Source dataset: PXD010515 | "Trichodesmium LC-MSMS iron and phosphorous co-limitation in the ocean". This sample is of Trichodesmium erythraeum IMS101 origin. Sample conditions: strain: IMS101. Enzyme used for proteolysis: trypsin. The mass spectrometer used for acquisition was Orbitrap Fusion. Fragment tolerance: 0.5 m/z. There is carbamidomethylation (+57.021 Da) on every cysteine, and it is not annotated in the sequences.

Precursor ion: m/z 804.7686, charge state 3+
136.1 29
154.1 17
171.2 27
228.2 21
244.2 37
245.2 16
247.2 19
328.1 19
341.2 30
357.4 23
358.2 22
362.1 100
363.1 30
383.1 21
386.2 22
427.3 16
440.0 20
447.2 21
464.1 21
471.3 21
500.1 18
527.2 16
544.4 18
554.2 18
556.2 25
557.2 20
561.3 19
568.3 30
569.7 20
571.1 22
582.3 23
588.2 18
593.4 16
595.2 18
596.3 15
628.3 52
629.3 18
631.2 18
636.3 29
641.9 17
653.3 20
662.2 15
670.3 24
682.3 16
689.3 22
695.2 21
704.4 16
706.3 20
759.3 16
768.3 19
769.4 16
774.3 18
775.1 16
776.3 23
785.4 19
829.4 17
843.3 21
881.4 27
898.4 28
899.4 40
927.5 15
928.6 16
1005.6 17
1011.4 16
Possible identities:
1. VFDIPTEDLNLDLGEIGTLLPK	90%
PTMs: none
Elemental formula: C110H178N24O36
Calculated monoisotopic mass: 2411.2836 Da
Peak assignments: 244.2 = y2 | 247.2 = b2 | 357.4 = y3 | 362.1 = b3 | 363.1 = b3 13C | 554.2 = b5-H2O or y5-NH3 | 628.3 = y6 | 899.4 = b8-H2O | 927.5 = y9